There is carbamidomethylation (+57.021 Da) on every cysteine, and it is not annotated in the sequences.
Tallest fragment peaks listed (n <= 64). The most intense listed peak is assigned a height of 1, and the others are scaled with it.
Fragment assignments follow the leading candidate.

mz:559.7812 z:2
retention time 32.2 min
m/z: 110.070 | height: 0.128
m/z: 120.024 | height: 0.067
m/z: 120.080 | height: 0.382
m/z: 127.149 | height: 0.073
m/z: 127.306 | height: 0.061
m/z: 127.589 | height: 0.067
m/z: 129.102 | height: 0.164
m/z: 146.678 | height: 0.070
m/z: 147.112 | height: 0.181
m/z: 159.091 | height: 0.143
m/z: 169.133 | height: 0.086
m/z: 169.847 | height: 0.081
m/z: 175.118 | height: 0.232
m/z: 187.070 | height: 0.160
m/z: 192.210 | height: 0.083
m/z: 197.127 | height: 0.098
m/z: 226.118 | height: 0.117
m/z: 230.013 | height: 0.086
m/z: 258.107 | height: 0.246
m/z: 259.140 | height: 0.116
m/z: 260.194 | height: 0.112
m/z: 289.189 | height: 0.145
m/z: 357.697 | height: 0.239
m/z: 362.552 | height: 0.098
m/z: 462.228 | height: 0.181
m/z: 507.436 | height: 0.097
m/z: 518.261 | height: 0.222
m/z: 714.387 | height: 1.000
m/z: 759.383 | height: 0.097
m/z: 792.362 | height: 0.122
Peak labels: y1+ +R at 175.12 | y4+ +TQN at 518.26 | y6+ +PV at 714.39 | y6++ at 357.70 | b2+ +EG at 187.07 | b3+ +A at 258.11 | int PV-CO at 169.13 | int PV at 197.13 | immonium F at 120.08
Rank 1: EGAFPVTQNR (confidence 0.99)
Calculated monoisotopic mass: 1117.5516 Da
Bonds covered: 5 of 9
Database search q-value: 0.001
Source protein: Conserved oligomeric Golgi complex subunit 1 (COG1, Q8WTW3)
Taxon: Homo sapiens
Neutral mass: 1117.548 Da
Order not shown by the fragments: E1-G2, P5-V6, T7-N9

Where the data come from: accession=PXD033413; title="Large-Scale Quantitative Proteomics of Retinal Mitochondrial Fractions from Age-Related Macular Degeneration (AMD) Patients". Organism(s): Homo sapiens. Recorded for this sample: material: retinal pigment epithelium, organelle-enriched fraction; clinical group: no AMD (Minnesota Grading System stage 1). Proteins were digested with trypsin. Which instrument? Orbitrap Fusion Lumos.